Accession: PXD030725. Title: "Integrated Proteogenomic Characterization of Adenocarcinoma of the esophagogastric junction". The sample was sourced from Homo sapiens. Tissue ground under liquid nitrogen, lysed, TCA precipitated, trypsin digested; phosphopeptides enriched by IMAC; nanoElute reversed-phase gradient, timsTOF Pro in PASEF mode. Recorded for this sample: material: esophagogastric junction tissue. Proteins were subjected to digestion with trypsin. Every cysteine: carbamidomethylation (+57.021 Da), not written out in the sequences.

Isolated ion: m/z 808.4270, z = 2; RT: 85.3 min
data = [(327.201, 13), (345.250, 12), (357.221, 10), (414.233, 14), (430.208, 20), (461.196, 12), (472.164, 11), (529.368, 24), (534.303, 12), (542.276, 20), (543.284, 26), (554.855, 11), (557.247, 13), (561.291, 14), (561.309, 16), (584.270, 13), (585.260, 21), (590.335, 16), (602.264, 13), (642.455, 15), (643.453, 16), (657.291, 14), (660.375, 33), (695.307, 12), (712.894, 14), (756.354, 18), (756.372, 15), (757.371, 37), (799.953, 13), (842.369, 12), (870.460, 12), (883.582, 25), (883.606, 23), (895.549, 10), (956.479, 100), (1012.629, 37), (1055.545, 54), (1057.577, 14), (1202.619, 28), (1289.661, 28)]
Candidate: AAALSFVSLVDGYFR
Confidence in the match: 99%
Theoretical neutral mass: 1614.8406 Da; Bond coverage: 7 of 14; Protein match: Non-receptor tyrosine-protein kinase TYK2 (TYK2, P29597); Order taken from the database: A1-L4, S8-L9, G12-R15
Fragment annotation: 542.276 is y4, 657.291 is y5, 756.372 is y6, 956.479 is y8, 1055.545 is y9, 1202.619 is y10, 1289.661 is y11, 327.201 is b4, 414.233 is b5, 561.309 is b6, 660.375 is b7, 543.284 is b6-18